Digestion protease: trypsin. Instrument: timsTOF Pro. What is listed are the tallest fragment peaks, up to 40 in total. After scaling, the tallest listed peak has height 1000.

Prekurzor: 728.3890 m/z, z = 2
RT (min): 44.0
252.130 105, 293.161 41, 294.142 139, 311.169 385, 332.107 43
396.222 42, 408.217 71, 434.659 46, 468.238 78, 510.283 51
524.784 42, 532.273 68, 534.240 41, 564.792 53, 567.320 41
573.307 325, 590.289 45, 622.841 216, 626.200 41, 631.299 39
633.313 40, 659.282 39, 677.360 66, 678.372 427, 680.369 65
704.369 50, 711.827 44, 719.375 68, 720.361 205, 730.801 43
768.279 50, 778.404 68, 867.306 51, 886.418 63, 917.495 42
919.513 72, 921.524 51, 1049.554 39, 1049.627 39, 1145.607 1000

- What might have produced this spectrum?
  NPVPELQPASYLK, probability 99%

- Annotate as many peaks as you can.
  y10 1145.607, y6 678.372, b3 311.169, y10²⁺ 573.307, y11²⁺ 622.841, b3-NH3 294.142, internal-PELQ 468.238, y8 919.513, b4 408.217, internal-PASYL 532.273, p-H2O²⁺ 719.375, b7 778.404, y10-NH3²⁺ 564.792, y4 510.283, y9²⁺ 524.784, b3-H2O 293.161, b6-NH3 633.313

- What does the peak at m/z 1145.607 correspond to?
  m/z: 1145.607 | Ion: y10 | Description: the last 10 residues (PELQPASYLK), charge 1+

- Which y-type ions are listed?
  y4, y6, y8, y9, y10 and y11.

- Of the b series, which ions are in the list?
  b3, b4 and b7.